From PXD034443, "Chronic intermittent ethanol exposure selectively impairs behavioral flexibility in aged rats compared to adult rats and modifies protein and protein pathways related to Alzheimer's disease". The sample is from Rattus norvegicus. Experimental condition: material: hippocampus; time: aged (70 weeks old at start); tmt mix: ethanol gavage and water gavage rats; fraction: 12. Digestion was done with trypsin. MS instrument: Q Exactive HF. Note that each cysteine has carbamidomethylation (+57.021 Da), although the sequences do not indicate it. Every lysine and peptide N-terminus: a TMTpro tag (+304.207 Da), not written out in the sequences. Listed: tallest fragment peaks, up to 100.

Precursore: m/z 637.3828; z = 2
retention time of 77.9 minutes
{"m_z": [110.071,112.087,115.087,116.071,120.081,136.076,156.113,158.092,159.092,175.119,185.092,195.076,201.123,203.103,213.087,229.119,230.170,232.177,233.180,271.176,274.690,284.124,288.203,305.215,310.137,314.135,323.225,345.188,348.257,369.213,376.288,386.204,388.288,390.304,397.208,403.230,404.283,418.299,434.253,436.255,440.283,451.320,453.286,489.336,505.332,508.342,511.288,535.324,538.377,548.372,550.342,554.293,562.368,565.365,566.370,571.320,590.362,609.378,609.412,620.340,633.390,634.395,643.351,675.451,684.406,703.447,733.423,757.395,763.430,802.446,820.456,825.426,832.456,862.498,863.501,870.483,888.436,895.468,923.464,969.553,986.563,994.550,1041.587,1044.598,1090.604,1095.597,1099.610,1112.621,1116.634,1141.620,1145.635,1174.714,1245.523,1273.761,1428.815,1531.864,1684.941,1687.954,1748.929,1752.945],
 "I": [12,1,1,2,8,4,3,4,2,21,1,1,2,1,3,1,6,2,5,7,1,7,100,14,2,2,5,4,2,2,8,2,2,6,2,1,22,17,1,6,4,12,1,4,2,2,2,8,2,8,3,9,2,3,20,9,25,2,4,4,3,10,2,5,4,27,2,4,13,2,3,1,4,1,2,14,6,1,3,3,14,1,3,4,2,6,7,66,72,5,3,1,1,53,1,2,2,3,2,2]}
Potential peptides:
* VWIPADLR	0.99
Mods: only the fixed ones | Intensity explained: 45% | Cleavages seen: 6 of 7 | Protein's organism: Rattus norvegicus | Order taken from the database: P4-A5
Annotated peaks: y(2) (288.203) | prec (1273.761) | b(3) (703.447) | b(2) (590.362) | b(1) (404.283) | y(1) (175.119) | b(6) (986.563) | cleaved tag (305.215) | y(7) (870.483) | y(5) (571.320) | y(5)-NH3 (554.293) | a(1) (376.288) | y(2)-NH3 (271.176) | PAD internal (284.124) | a(3) (675.451) | y(6) (684.406) | y(1)-NH3 (158.092) | a(2) (562.368) | IPAD internal (397.208) | W immonium (159.092) | y(3)-NH3 (386.204) | y(3) (403.230) | R-NH3 immonium (112.087)